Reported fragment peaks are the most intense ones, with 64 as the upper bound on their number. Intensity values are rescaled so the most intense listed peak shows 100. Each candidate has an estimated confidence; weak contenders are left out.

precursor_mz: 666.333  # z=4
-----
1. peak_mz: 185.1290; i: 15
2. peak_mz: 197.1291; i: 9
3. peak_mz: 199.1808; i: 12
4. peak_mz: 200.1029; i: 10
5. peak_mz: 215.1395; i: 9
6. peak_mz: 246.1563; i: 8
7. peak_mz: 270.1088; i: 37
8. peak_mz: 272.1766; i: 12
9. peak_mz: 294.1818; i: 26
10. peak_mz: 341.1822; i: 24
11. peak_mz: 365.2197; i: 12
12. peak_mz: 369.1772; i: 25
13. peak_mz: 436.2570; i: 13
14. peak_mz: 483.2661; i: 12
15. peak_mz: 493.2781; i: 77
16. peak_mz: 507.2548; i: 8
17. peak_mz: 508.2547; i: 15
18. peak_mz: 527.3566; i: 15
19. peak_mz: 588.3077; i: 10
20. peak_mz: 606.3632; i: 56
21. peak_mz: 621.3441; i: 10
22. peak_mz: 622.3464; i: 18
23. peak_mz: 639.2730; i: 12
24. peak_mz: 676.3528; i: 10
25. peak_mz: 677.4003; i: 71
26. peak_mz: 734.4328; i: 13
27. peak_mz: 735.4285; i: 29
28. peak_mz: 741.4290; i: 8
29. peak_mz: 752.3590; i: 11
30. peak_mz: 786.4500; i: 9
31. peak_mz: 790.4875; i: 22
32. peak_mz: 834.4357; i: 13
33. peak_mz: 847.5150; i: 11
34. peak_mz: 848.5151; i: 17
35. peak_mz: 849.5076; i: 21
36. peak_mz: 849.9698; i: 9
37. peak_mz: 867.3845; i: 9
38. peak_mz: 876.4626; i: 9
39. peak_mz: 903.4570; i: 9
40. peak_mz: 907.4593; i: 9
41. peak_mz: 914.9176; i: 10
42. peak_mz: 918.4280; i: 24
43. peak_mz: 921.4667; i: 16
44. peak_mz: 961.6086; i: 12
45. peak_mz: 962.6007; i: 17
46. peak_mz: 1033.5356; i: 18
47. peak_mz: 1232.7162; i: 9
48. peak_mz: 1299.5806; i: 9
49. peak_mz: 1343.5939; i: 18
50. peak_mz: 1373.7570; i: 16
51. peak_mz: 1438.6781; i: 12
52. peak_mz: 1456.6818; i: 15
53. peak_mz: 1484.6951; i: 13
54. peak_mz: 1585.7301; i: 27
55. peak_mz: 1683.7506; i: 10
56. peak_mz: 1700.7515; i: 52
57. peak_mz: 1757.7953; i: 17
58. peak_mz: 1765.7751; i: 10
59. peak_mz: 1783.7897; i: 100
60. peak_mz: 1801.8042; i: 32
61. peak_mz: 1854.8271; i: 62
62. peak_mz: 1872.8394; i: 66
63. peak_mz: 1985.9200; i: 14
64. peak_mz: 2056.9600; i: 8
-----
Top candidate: TDGDLHIDTHHTIEDTALALGAAFK [confident, 99%]
Molecular formula: C116H180N32O40; Calculated monoisotopic mass: 2661.3035 Da; Explained intensity: 58%; Order taken from the database: T1-H6, T9-T12, F24-K25
Marked peaks: 294.18 -> y2+, 365.22 -> y3+, 436.26 -> y4+, 493.28 -> y5+, 606.36 -> y6+, 677.40 -> y7+, 790.49 -> y8+, 639.27 -> b6+, 752.36 -> b7+, 867.38 -> b8+, 1343.59 -> b12+, 1456.68 -> b13+, 1585.73 -> b14+, 1700.75 -> b15+, 1801.80 -> b16+, 1872.84 -> b17+, 1985.92 -> b18+, 2056.96 -> b19+, 1438.68 -> b13-H2O+, 1783.79 -> b16-H2O+, 1854.83 -> b17-H2O+, 185.13 -> internal AL, 197.13 -> internal TI-H2O, 200.10 -> internal GAA, 215.14 -> internal TI

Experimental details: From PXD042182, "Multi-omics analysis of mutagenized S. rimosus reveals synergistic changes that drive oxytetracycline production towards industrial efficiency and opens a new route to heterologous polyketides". Species: Streptomyces rimosus subsp. rimosus. Recorded for this sample: material: cells. Enzyme: trypsin. Recorded on Q Exactive HF. Where isotope peaks gave a fragment's charge, it was converted to its singly charged m/z.